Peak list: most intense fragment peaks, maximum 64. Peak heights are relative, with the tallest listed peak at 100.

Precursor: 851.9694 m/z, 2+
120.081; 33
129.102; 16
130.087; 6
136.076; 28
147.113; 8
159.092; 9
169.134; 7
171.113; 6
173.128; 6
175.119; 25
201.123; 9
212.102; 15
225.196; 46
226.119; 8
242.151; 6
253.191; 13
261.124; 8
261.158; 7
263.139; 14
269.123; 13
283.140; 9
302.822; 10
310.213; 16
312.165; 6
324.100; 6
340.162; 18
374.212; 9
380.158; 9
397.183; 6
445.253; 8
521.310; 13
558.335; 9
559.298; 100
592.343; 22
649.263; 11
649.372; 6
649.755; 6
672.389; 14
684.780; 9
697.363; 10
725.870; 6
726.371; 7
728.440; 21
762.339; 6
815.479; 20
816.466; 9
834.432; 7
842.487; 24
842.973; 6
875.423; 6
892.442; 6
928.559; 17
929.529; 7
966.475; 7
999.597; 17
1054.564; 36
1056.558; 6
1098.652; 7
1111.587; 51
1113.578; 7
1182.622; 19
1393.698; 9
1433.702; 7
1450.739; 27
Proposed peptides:
#1 (+26.02)-LLGPNAGPDGLIPWTR, 85%
Calculated mass: 1701.9202 Da | Precursor mass error: +2.4 ppm | Matched intensity: 57% | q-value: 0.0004 | From protein: Signal transducer and activator of transcription 1 (Stat1, P42225) | Position in protein: 526-541 | Neutral mass: 1701.924 Da | Stretches of unproven order: L1-L2, P4-N5, P8-D9, G10-L11, P13-T15
Ion assignments:
- y1, 175.119
- y4, 559.298
- y5, 672.389
- y7, 842.487
- y9, 1054.564
- y10, 1111.587
- y11, 1182.622
- y13^2, 697.363
- y14, 1450.739
- y14^2, 725.870
- b2, 253.191
- b3, 310.213
- b5, 521.310
- b6, 592.343
- b7, 649.372
- y14-NH3, 1433.702
- a2, 225.196
- int. LG, 171.113
- int. PN, 212.102
- int. AGP, 226.119
- int. GPN, 269.123
- int. PNA, 283.140
- int. GPNA, 340.162
- immonium W, 159.092
- y14^2 13C, 726.371

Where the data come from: Derived from Mus musculus. Recorded for this sample: strain: C57BL/6; material: jejunum enterocytes. Digestion enzyme: trypsin. Tandem mass spectra were obtained by HCD.